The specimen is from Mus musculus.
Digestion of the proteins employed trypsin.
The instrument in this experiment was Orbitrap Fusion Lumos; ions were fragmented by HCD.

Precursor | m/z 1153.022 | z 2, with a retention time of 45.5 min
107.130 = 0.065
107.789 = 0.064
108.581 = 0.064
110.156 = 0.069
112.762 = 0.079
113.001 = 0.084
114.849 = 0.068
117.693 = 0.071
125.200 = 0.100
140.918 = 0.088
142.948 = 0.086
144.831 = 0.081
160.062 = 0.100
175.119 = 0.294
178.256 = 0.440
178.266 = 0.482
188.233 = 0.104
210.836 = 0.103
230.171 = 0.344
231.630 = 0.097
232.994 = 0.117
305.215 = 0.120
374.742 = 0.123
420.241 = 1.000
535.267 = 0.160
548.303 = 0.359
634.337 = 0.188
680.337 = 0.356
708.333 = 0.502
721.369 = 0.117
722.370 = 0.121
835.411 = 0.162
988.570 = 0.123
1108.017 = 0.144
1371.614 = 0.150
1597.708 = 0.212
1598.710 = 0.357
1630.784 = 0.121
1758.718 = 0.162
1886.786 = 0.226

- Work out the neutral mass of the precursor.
  M = (m/z − 1.00728) × 2 = 2304.029 Da.

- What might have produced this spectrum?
  [TMTpro]-DQC[Carbamidomethyl]PETC[Carbamidomethyl]QFNSVC[Carbamidomethyl]LSR
Estimated probability: 0.99

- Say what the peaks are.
  - y1, 175.119
- cleaved tag, 305.215
- b1, 420.241
- y4, 535.267
- b2, 548.303
- y5, 634.337
- a3, 680.337
- b3, 708.333
- y6, 721.369
- y7, 835.411
- y11, 1371.614
- y13, 1597.708
- y13 13C, 1598.710

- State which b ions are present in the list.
  b1, b2 and b3.